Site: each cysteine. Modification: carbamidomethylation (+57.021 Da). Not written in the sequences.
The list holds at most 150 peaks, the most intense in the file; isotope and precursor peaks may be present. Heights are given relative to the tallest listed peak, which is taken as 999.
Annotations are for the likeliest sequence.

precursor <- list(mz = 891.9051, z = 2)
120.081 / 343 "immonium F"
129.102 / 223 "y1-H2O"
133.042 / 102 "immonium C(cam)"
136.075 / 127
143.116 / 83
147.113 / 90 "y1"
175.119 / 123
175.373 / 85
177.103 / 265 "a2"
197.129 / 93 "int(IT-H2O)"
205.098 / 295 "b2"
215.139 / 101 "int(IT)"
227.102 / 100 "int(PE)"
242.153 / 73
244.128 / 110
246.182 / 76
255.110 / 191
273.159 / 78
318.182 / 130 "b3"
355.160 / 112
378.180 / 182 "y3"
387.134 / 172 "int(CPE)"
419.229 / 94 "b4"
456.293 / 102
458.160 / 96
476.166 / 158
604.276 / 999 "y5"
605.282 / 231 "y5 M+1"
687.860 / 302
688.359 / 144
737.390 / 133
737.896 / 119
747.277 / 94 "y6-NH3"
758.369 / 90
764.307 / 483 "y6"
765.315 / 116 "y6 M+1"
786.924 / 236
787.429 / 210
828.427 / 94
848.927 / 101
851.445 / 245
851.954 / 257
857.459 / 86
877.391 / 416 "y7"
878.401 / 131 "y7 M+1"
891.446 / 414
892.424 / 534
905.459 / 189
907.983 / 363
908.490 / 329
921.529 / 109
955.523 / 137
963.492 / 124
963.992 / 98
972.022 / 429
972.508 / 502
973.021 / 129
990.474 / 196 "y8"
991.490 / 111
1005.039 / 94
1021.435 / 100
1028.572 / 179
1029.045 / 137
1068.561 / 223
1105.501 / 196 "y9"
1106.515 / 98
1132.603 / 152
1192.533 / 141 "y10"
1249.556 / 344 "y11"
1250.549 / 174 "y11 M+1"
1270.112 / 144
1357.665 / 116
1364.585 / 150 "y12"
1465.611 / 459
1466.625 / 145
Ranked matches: {"GFITDGSDILCPECAK": "high, 99%"}
PTMs: only the fixed ones
Elemental formula: C75H119N19O27S2
Error: -0.4 ppm
Backbone bonds with an ion: 12 of 15
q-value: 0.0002
Measured neutral mass: 1781.796 Da

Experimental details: Proteins were subjected to digestion with trypsin. The mass spectrometer used for acquisition was Q Exactive HF.